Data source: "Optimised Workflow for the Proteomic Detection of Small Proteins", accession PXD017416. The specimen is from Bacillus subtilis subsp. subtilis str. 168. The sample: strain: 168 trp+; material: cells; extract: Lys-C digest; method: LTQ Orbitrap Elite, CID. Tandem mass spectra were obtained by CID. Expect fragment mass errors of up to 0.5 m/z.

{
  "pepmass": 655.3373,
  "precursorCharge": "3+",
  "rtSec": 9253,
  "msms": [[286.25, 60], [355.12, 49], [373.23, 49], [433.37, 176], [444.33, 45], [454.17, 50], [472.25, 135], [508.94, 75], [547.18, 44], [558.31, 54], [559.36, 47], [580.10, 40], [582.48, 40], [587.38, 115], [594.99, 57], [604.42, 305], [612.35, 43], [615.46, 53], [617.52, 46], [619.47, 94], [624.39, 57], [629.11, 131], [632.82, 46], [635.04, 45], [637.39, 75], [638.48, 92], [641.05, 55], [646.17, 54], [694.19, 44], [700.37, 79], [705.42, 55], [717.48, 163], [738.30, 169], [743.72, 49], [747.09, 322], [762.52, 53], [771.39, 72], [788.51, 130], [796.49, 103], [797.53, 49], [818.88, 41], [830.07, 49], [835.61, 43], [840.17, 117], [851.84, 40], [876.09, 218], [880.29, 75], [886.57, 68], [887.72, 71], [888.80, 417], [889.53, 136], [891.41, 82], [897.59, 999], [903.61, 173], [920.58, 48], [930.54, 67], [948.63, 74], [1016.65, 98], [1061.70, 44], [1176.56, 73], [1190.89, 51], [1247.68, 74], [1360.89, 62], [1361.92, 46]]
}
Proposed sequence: AVDSVFDTILDALK[+43.0058]NGDK
ID confidence: 0.90
Elemental formula: C85H138N22O31
Precursor mass error: +0.1 ppm
Bond coverage: 12 of 17
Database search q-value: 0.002
Species: Bacillus subtilis
Precursor neutral mass: 1962.990 Da
Residues whose order the peaks leave open: A1-V2, D7-T8, N15-K18
Fragment matches:
- y16^2, 897.59
- y16-H2O^2, 888.80
- y13^2, 747.09
- y5, 604.42
- y4, 433.37
- y8, 903.61
- y13-H2O^2 or y13-NH3^2, 738.30
- y6, 717.48
- b5, 472.25
- y7, 788.51
- y15^2, 840.17
- y5-NH3, 587.38
- y14^2, 796.49
- y9, 1016.65
- b6, 619.47
- y9^2, 508.94
- b9, 948.63
- b12, 1247.68
- b11, 1176.56
- y8-NH3, 886.57
- b9-H2O, 930.54
- b13, 1360.89
- b3, 286.25
- b12^2, 624.39
- b4, 373.23
- b13 iso1, 1361.92
- b10, 1061.70
- b8, 835.61